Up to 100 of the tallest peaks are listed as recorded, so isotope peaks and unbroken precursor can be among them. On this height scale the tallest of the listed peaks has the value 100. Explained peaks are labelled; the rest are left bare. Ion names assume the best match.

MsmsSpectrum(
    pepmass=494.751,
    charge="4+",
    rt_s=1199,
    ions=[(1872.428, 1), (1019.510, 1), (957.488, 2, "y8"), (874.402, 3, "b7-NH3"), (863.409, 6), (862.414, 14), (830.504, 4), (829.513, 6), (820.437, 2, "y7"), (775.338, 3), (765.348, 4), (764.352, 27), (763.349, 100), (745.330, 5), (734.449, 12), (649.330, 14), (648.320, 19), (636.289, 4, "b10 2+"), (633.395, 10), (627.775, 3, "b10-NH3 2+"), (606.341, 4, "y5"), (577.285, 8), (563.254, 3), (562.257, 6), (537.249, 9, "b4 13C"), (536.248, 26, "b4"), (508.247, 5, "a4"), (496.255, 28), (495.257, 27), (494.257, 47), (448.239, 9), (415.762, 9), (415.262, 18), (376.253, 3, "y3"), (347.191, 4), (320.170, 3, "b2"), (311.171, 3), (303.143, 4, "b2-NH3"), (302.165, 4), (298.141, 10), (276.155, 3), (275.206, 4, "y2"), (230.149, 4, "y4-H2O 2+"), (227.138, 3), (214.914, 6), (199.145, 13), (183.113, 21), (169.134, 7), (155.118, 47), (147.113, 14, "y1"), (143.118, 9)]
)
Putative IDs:
  YRSELNQQHDVETTKK | 0.99
Formula: C83H134N26O30 | Taxon: Plasmodium falciparum | Observed mass: 1974.975 Da

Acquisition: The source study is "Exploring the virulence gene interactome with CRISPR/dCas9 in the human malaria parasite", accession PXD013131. Sample source (organism): Plasmodium falciparum 3D7. Digest: trypsin. These are HCD spectra acquired on Q Exactive HF-X.